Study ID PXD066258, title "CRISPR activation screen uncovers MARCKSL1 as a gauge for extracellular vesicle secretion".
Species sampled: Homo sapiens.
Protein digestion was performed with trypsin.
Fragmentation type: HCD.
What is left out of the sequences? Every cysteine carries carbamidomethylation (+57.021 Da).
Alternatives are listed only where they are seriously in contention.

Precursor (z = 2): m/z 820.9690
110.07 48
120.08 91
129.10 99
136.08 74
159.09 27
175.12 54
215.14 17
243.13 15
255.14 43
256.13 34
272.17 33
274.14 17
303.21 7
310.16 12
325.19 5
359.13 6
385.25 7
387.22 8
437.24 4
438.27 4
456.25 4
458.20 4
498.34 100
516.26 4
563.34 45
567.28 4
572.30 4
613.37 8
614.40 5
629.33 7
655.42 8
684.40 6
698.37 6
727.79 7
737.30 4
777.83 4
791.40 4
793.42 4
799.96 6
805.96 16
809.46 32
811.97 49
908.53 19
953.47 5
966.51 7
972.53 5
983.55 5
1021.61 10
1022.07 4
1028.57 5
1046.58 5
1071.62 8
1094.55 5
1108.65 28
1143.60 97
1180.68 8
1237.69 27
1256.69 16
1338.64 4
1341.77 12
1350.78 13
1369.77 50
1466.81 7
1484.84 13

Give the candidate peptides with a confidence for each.
* SSVLESLVGRDLLPR | 99%

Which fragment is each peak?
175.12: y1 | 215.14: internal-LE-CO | 243.13: internal-LE | 255.14: y2-NH3 | 256.13: b3-H2O | 272.17: y2 | 274.14: b3 | 385.25: y3 | 387.22: b4 | 498.34: y4 | 516.26: b5 | 563.34: y10 2+ | 572.30: b11 2+ | 613.37: y5 | 684.40: y12 2+ | 698.37: b7-H2O | 809.46: y7-NH3 | 811.97: prec-H2O 2+ | 908.53: y8-NH3 | 1021.61: y9-NH3 | 1028.57: b10 | 1108.65: y10-NH3 | 1143.60: b11 | 1237.69: y11-NH3 | 1256.69: b12 | 1341.77: a13 | 1350.78: y12-NH3 | 1369.77: b13 | 1466.81: b14

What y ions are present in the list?
y1, y2, y3, y4, y5, y10 and y12.

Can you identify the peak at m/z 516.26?
Peak at m/z 516.26, assigned b5: the first 5 residues (SSVLE), charge 1+.